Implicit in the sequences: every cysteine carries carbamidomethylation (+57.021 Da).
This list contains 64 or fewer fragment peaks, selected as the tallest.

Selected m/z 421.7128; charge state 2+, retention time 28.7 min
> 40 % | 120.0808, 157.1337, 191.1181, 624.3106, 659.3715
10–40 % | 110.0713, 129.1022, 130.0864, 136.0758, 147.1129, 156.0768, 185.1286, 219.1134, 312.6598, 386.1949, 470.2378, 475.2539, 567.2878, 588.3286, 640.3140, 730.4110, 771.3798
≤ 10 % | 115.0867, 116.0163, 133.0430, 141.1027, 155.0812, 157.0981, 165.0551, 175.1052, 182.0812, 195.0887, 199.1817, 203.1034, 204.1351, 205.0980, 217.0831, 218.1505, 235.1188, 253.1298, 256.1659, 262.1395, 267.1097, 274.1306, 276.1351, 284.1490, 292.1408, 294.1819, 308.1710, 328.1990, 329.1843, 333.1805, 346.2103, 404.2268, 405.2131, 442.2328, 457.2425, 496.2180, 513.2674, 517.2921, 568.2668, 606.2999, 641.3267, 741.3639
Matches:
1) AFGPHEGK (prob. 99%)
PTMs: none; Precursor mass error: +3.3 ppm; Bond coverage: 7 of 7; Peptide ends: one end was not made by the enzyme; Residues whose order the peaks leave open: none
Annotated peaks: imm. H at 110.0713, imm. F at 120.0808, y1-H2O at 129.1022, y1-NH3 at 130.0864, y1 at 147.1129, internal GP at 155.0812, a2 at 191.1181, y2 at 204.1351, internal FG at 205.0980, b2 at 219.1134, internal PH at 235.1188, internal HE at 267.1097, b3 at 276.1351, y5²⁺ at 284.1490, internal GPH at 292.1408, y6²⁺ at 312.6598, y3 at 333.1805, y7²⁺ at 386.1949, y4 at 470.2378, y5 at 567.2878, y6-H2O at 606.2999, y6 at 624.3106, y7 at 771.3798

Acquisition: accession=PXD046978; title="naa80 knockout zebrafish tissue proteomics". The sample material stems from Danio rerio. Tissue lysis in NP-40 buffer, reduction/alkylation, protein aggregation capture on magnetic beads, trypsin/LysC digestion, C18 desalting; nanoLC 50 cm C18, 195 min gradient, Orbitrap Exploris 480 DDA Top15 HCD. Sample details: material: gut; genotype: wild type. Proteolysis: trypsin. The fragmentation method was HCD, and the measurements were made on Orbitrap Exploris 480.